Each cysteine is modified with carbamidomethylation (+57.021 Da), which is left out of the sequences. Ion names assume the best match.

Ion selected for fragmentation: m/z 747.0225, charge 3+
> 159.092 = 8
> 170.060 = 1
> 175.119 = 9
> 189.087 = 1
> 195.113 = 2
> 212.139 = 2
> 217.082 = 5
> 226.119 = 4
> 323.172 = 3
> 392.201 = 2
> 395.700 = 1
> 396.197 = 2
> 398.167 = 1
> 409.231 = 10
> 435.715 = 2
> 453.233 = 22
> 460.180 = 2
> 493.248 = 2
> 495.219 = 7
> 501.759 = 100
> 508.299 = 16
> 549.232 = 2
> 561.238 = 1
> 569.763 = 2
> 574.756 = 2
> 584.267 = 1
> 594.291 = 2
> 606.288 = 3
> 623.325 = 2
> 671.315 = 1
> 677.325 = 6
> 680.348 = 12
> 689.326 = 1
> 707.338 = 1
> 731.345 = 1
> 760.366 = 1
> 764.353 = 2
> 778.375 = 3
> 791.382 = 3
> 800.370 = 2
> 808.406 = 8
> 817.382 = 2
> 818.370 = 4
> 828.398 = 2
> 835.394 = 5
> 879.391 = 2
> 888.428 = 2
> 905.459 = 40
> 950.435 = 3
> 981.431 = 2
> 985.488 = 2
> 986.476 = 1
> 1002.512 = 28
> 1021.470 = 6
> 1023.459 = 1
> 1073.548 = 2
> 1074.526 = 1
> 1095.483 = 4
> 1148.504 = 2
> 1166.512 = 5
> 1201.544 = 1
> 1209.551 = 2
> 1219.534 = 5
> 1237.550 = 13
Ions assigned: 175.119 [y1]; 409.231 [y3]; 508.299 [y4]; 623.325 [y5]; 680.348 [y6]; 808.406 [y7]; 905.459 [y8]; 453.233 [y8²⁺]; 1002.512 [y9]; 501.759 [y9²⁺]; 1073.548 [y10]; 217.082 [b2]; 460.180 [b4]; 689.326 [b6]; 818.370 [b7]; 981.431 [b8]; 1095.483 [b10]; 1166.512 [b11]; 1237.550 [b12]; 392.201 [y3-NH3]; 791.382 [y7-NH3]; 395.700 [y7-H2O²⁺]; 396.197 [y7-NH3²⁺]; 888.428 [y8-NH3]; 985.488 [y9-NH3]; 493.248 [y9-NH3²⁺]; 671.315 [b6-H2O]; 1148.504 [b11-H2O]; 574.756 [b11-H2O²⁺]; 1219.534 [b12-H2O]; 189.087 [a2]; 1209.551 [a12]; 195.113 [PP internal]; 226.119 [PQ internal]; 323.172 [PPQ internal]; 398.167 [PQGD internal]; 495.219 [PPQGD internal]; 594.291 [PPQGDV internal]; 159.092 [immonium W]
Putative peptide: TDWGTKEYGGAAPPQGDVPHR - very high
Modifications: none
Molecular formula: C98H143N29O32
Precursor error: +0.1 ppm
Matched intensity: 86%
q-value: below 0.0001
From protein: Raf kinase inhibitor homologous protein (FRAAL0033, Q0RUM3)
Precursor neutral mass: 2238.046 Da
Order taken from the database: T1-D2, W3-G4, T5-K6, P19-H20

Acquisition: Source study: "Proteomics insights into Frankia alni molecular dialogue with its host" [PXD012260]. Taxon: Frankia alni ACN14a. Experimental condition: strain: ACN14a. For digestion, trypsin was used. Acquisition instrument: Q Exactive.